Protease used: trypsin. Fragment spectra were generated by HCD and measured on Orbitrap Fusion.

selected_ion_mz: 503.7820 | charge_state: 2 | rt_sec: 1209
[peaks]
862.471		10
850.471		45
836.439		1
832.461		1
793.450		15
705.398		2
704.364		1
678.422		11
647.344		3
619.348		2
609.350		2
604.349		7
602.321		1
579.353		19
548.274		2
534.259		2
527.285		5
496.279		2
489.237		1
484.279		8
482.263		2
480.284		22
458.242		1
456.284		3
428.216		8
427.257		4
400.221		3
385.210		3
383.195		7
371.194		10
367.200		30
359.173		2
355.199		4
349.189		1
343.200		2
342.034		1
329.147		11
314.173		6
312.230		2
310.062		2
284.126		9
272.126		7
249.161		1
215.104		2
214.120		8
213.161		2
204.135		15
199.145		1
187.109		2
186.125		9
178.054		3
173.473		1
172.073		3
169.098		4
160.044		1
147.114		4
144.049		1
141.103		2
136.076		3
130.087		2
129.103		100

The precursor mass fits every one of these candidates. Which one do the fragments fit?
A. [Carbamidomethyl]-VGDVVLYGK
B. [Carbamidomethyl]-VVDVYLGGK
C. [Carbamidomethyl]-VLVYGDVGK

A fits best.

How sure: fairly high
Peak identities:
147.114	y1
204.135	y2
367.200	y3
480.284	y4
579.353	y5
678.422	y6
793.450	y7
850.471	y8
214.120	b2
329.147	b3
428.216	b4
527.285	b5
130.087	y1-NH3
187.109	y2-NH3
349.189	y3-H2O
832.461	y8-H2O
129.103	a1
186.125	a2
400.221	a4
199.145	internal VV
213.161	internal VL
215.104	internal DV
272.126	internal GDV
312.230	internal VVL
314.173	internal DVV
371.194	internal GDVV
427.257	internal DVVL
136.076	imm(Y)